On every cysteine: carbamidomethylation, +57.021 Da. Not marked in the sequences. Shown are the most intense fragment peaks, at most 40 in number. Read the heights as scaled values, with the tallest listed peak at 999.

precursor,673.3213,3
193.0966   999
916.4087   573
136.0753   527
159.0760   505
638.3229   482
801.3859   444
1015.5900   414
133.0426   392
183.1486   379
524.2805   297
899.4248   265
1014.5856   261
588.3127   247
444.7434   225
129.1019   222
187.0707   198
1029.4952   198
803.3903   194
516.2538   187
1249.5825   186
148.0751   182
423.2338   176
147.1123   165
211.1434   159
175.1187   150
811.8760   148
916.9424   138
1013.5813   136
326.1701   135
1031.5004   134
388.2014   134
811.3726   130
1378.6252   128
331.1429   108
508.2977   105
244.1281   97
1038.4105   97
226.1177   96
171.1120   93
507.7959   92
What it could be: {"DAPIDKEGYLDYNTFTR": 0.99}
Modified residues: none | Formula: C90H132N22O31 | Theoretical neutral mass: 2016.9429 Da | Mass error: -0.4 ppm | Bonds covered: 11 of 16 | Observed mass: 2016.942 Da
Ions assigned: 136.0753: immonium Y | 159.0760: a2 | 175.1187: y1 | 183.1486: internal-PI-CO | 187.0707: b2 | 211.1434: internal-PI | 244.1281: internal-DK | 326.1701: internal-PID | 423.2338: y3 | 524.2805: y4 | 638.3229: y5 | 801.3859: y6 | 811.3726: y13²⁺ | 811.8760: y13²⁺ 13C | 916.4087: y7 | 1029.4952: y8 | 1249.5825: y10 | 1378.6252: y11

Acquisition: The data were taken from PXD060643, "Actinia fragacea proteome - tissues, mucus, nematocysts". Source species: Actinia fragacea. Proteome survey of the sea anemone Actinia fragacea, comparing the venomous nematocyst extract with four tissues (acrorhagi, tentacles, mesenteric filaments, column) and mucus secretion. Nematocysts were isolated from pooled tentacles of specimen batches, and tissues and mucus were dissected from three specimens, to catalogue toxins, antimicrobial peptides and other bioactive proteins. Sample details: material: nematocysts; extract: SDT buffer protein extract, trypsin digest. Proteins were subjected to digestion with trypsin. Data were collected on Q Exactive HF.